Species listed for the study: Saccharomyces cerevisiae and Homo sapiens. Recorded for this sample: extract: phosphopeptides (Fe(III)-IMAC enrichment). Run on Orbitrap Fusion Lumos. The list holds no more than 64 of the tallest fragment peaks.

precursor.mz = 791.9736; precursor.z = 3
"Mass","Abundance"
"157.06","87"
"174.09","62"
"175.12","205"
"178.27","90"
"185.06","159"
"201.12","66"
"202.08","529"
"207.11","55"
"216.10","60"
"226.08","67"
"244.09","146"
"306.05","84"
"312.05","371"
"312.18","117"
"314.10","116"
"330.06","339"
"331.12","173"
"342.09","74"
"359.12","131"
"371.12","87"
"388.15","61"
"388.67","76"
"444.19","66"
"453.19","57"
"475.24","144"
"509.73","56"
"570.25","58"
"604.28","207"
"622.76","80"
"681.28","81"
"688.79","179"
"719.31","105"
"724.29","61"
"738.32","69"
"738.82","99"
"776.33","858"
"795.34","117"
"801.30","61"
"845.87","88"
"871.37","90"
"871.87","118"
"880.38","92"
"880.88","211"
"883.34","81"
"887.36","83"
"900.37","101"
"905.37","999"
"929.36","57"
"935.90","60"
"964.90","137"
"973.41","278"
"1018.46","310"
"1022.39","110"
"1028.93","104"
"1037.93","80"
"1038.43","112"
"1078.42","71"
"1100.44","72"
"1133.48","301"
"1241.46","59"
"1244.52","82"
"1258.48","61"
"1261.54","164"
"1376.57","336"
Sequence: SNEGES[Phospho]TNVDQDIEGDEYHR (good, 90%); alternatively SNEGEST[Phospho]NVDQDIEGDEYHR (speculative, 5%)
Intensity explained: 76%
Bond coverage: 18 of 19
Measured neutral mass: 2372.899 Da
Marked peaks for the leading candidate:
174.09	a2
175.12	y1
185.06	b2-NH3
202.08	b2
216.10	int TN
226.08	int NE-H2O
244.09	int NE
312.18	y2
314.10	b3-NH3
331.12	b3
359.12	int DQD
371.12	b4-NH3
388.15	b4
388.67	y6 2+
444.19	y7-H2O 2+
453.19	y7 2+
475.24	y3
509.73	y8 2+
604.28	y4
622.76	y10-NH3 2+
688.79	y11 2+
719.31	y5
738.32	y12 2+
738.82	y12 2+ iso1
776.33	y6
795.34	y13 2+
801.30	b8-H3PO4
845.87	y14 2+
880.38	y15-H3PO4 2+
887.36	y7-H2O
900.37	b9-H3PO4
905.37	y7
929.36	y15 2+
973.41	y17-H3PO4 2+
1018.46	y8
1022.39	y17 2+
1037.93	y18-H3PO4 2+
1038.43	y18-H3PO4 2+ iso1
1133.48	y9
1244.52	y10-NH3
1258.48	b12-H3PO4
1261.54	y10
1376.57	y11